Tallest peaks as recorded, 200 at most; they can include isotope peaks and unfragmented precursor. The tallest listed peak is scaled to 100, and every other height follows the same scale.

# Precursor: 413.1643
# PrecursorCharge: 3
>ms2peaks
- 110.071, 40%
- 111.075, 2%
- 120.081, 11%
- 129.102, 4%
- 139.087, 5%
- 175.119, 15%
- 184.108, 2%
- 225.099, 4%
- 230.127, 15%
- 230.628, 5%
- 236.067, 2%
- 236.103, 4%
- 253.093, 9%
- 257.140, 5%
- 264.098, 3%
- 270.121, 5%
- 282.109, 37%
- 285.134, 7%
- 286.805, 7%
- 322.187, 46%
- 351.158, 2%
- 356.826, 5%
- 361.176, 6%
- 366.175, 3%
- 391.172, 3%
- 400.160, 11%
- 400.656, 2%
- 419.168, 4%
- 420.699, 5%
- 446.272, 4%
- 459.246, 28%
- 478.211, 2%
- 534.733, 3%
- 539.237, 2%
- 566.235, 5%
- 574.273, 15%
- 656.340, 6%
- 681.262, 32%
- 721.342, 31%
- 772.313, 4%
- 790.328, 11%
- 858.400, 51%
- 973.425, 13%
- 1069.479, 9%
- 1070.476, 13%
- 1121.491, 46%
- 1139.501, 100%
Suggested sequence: S(ph)PDHFDHFR - 0.99
Formula: C52H69N16O18P | Calculated mass: 1236.4713 Da | Precursor mass error: -0.2 ppm | Intensity explained: 65% | Source protein: CWF21 domain-containing protein (A0A913WSW5) | Position in protein: 814-822 | Species: Exaiptasia diaphana | Residues the ladder does not order: none
Ions assigned: 110.071 (immonium H), 111.075 (immonium H iso1), 120.081 (immonium F), 175.119 (y1), 225.099 (DH-CO internal), 230.127 (y3++), 230.628 (y3++ iso1), 253.093 (DH internal), 257.140 (HF-CO internal), 282.109 (b3-H3PO4), 285.134 (HF internal), 286.805 (y6+++), 322.187 (y2), 361.176 (y5++), 400.160 (DHF internal), 419.168 (b4-H3PO4), 420.699 (y6-H2O++), 459.246 (y3), 478.211 (y7-H2O++), 566.235 (b5-H3PO4), 574.273 (y4), 681.262 (b6-H3PO4), 721.342 (y5), 858.400 (y6), 973.425 (y7), 1070.476 (y8)

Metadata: Sample source (organism): Exaiptasia diaphana. Conditions of this sample: material: whole anemones; extract: TiO2 phosphopeptide enrichment after high pH fractionation. The enzyme used for digestion was trypsin. Processing: isotope clusters collapsed and converted to charge 1; other peaks left as measured.